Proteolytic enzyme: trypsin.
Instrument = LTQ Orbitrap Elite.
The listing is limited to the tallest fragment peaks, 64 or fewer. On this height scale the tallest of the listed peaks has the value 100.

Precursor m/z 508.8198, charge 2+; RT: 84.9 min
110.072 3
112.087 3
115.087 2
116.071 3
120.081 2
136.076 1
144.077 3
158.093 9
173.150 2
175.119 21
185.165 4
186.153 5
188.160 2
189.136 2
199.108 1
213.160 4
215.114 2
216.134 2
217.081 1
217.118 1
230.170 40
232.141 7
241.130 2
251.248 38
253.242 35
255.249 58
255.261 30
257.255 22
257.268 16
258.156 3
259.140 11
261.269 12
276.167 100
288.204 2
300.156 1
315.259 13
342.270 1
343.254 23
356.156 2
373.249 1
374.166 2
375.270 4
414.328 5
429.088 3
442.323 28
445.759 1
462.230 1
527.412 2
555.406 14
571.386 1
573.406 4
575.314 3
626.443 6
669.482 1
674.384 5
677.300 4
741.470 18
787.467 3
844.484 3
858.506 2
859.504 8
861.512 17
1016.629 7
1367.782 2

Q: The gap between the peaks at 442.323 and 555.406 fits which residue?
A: The gap amounts to 113.083; the matching residue is leucine or isoleucine (L/I) at residue mass 113.084.

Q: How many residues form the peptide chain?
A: Residues: 7.

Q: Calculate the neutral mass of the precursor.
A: The calculation (m/z − 1.00728) × 2 returns 1015.625 Da.

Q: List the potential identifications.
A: (tmt)-LVIADTR (99%)

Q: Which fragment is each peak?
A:
  276.167 y2
  230.170 whole tag
  442.323 b2
  343.254 b1
  175.119 y1
  741.470 b5
  555.406 b3
  315.259 a1
  259.140 y2-NH3
  158.093 y1-NH3
  1016.629 precursor
  626.443 b4
  674.384 y6
  414.328 a2
  213.160 VI internal
  185.165 VI-CO internal
  575.314 y5
  112.087 imm(R-NH3)
  258.156 y2-H2O
  374.166 y3-NH3
  527.412 a3
  217.081 DT internal
  462.230 y4
  300.156 IAD internal

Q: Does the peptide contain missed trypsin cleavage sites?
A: The peptide contains none.

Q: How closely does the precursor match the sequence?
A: The theoretical m/z is 508.8187, which gives an error of +2.1 ppm.

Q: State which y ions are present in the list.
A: y1, y2, y4, y5 and y6.